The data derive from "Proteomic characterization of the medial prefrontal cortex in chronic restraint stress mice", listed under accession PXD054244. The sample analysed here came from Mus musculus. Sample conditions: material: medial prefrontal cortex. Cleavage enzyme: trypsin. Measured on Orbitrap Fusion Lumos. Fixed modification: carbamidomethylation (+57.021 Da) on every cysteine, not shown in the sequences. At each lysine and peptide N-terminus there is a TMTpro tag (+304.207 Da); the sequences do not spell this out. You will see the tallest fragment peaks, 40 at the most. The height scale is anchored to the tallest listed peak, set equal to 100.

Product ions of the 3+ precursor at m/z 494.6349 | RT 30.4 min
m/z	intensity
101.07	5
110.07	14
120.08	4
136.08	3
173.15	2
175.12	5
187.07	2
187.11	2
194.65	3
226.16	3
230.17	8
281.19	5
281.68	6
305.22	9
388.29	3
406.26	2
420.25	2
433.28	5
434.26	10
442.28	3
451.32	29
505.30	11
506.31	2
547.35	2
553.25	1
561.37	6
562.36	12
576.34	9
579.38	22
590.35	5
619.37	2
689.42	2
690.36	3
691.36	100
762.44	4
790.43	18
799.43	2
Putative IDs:
  EAADVIQK (confidence 99%)
Elemental formula: C53[13C]14H114N12[15N]4O20; Calculated monoisotopic mass: 1480.8746 Da; Precursor mass error: +5.5 ppm; Bond coverage: 7 of 7; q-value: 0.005; Protein: Exocyst complex component 5 (Exoc5, Q3TPX4); Location: 158-165; Species: Mus musculus; Observed mass: 1480.883 Da; Order taken from the database: none
What each peak is:
mz,ion
101.07,Imm-Q
187.07,internal-AD
226.16,y1++
281.68,y2-NH3++
305.22,cleaved tag
406.26,a1
434.26,b1
451.32,y1
505.30,b2
561.37,y2-H2O
562.36,y2-NH3
576.34,b3
579.38,y2
691.36,b4
762.44,a5
790.43,b5